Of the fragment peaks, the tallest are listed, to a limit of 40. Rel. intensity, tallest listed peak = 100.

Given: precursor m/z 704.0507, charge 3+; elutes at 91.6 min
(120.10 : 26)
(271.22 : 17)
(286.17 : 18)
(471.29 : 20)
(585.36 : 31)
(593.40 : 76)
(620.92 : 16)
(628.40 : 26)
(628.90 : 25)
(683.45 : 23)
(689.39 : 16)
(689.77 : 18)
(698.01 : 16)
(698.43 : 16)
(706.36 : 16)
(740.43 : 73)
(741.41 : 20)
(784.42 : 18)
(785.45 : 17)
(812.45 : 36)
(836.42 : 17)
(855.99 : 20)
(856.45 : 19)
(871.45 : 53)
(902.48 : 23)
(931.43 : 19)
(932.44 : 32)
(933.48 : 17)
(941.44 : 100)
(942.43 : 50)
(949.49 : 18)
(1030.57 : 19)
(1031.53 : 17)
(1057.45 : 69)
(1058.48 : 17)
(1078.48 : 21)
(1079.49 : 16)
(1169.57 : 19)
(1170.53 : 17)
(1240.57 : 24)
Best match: no confident match
Observed mass: 2109.130 Da

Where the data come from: Sample: Homo sapiens. Protease used: trypsin. The mass spectrometer used was Orbitrap Fusion Lumos, with HCD as the fragmentation method. MS2 resolution: low (0.5 m/z tolerance).